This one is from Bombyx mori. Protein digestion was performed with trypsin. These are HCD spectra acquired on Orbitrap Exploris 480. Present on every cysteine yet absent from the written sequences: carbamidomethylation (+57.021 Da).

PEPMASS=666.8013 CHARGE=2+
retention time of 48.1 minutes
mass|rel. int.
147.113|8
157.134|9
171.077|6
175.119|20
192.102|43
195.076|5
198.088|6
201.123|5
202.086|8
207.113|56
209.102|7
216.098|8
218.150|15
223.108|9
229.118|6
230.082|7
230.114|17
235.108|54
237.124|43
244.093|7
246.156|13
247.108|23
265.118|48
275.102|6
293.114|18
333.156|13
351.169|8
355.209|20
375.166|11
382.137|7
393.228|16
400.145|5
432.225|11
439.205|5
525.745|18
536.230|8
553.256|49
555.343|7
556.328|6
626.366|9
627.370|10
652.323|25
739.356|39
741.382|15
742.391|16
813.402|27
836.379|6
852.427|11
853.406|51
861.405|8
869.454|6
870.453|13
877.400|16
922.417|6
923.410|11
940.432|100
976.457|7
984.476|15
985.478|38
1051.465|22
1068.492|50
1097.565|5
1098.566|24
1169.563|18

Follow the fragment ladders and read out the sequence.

Taking the precursor at m/z 666.8013 with its charge of 2+, we get a neutral mass of 1331.588 Da.

y ions, from the C-terminus, starting at water plus a proton (19.018):
y1 175.119: +156.101 = R
y2 246.156: +71.037 = A
y3 393.228: +147.072 = F
y4 553.256: +160.028 = C(+57.02)
y5 652.323: +99.067 = V
y6 739.356: +87.033 = S
y7 853.406: +114.050 = N
y8 940.432: +87.026 = S
y9 1068.492: +128.060 = Q
Gap between the last y ion and the whole peptide (MH+): 264.10 = possibly T + Y (order not shown)

So far the sequence reads <264.10>QSNSVCFAR, with masses in place of the unread parts.

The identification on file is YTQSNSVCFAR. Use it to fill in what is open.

- YT: calculated 264.111, observed 264.10
Total: 1331.593 Da calculated, 1331.588 Da from the precursor.

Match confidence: 99%
Interpreted peaks: 940.432 [y8]; 853.406 [y7]; 1068.492 [y9]; 553.256 [y4]; 265.118 [b2]; 237.124 [a2]; 739.356 [y6]; 652.323 [y5]; 247.108 [b2-H2O]; 1051.465 [y9-NH3]; 175.119 [y1]; 525.745 [y9-H2O^2+]; 230.114 [internal-TQ]; 393.228 [y3]; 246.156 [y2]; 375.166 [b3-H2O]; 923.410 [y8-NH3]; 216.098 [internal-QS]; 536.230 [y4-NH3]; 836.379 [y7-NH3]; 198.088 [internal-QS-H2O]; 922.417 [y8-H2O]
Probably co-isolated: YALDQDASLHAK, 2+, precursor 666.33. Ions: 147.113 [y1]; 218.150 [y2]; 235.108 [b2]; 355.209 [y3]; 626.366 [y6]; 869.454 [y8]; 984.476 [y9]; 1097.565 [y10]